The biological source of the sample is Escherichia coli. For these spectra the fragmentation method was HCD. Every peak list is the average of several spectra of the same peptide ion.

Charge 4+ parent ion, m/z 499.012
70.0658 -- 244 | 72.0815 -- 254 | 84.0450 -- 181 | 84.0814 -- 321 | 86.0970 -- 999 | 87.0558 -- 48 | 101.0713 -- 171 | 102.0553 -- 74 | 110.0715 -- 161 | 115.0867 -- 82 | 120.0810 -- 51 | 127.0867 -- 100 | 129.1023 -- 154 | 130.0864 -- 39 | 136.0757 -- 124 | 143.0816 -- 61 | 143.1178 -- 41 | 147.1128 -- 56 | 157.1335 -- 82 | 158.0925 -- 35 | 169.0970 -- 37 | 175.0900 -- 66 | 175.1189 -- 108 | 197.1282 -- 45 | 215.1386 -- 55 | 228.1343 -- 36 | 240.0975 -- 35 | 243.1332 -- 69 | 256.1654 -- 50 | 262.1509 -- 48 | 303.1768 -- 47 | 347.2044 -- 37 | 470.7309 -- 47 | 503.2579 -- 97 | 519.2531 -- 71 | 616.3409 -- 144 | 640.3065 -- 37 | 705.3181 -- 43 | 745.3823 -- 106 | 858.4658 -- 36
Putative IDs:
1. ALAGWIAEQIGADVNHATR - 0.60
Labelled peaks:
175.12 → y1
347.20 → y3
470.73 → y9^2
256.17 → b3
158.09 → y1-17
157.13 → a2
72.08 → imm. V
84.05 → imm. E-18
86.10 → imm. L/I
87.06 → imm. N
101.07 → imm. Q
102.06 → imm. E
110.07 → imm. H